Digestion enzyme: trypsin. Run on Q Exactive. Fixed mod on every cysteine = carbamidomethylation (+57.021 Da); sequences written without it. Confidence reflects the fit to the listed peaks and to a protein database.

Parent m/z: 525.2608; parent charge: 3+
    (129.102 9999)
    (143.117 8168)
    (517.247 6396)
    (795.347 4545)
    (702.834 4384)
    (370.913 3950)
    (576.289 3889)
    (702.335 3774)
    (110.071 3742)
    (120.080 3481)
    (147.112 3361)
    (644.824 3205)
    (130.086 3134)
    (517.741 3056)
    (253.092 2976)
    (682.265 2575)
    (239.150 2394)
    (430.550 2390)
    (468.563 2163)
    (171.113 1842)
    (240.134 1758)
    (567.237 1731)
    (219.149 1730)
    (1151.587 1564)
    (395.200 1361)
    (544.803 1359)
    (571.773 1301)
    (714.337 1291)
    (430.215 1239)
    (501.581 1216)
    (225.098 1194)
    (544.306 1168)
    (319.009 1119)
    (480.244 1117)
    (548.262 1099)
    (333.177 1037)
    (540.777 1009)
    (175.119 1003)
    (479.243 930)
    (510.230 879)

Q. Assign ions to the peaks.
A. y1 147.112, y3 333.177, y4 480.244, y9 2+ 540.777, y10 1151.587, y10 2+ 576.289, y11 2+ 644.824, y11 3+ 430.215, y12 2+ 702.335, y12 3+ 468.563, y13 3+ 501.581, b2 171.113, b13 2+ 714.337, y1-H2O 129.102, y1-NH3 130.086, a2 143.117, immonium H 110.071, immonium F 120.080, y12 2+ isotope 702.834

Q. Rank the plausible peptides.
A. AVDHATNRTQFGEK - 0.99